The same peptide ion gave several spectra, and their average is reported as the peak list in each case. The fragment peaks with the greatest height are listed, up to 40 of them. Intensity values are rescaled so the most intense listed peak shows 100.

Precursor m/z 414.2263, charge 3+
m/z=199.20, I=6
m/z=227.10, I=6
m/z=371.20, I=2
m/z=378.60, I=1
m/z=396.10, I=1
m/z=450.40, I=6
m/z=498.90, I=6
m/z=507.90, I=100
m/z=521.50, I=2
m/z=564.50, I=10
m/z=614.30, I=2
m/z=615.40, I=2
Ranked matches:
* LLDSATHLQSR (prob. 90%)
PTMs: none; Chemical formula: C52H89N17O18; Matched intensity: 93%; Protein: Large ribosomal subunit protein mL46 (mrpl17, O94398); Protein positions: 125-135
Fragment matches:
507.90,y(9)^2
564.50,y(10)^2
199.20,a(2)
227.10,b(2)
450.40,y(8)^2
498.90,y(9)-H2O^2

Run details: Source organism: Schizosaccharomyces pombe. The method of fragmentation was CID. The fragment scans are low resolution (about ±0.5 m/z).